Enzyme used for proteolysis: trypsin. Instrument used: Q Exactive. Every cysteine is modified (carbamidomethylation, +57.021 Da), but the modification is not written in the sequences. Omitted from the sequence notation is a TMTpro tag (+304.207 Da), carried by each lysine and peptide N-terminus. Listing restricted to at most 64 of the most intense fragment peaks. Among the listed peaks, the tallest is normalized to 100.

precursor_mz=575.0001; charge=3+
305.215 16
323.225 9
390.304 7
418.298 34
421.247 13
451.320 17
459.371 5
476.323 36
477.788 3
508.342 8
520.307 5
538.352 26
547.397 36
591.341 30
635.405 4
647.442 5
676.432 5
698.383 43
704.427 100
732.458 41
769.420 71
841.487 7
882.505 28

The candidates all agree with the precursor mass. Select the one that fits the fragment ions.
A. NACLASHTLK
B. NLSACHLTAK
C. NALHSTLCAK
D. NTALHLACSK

Which one? D, NTALHLACSK. How many b and y ions does each candidate match? 1 for A, 1 for B, 1 for C and 11 for D.

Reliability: 99%
Annotation:
whole tag	305.215
b5(2+)	421.247
y1	451.320
b6(2+)	477.788
b2	520.307
y2	538.352
b3	591.341
a4	676.432
y3	698.383
b4	704.427
y4	769.420
b5	841.487
y5	882.505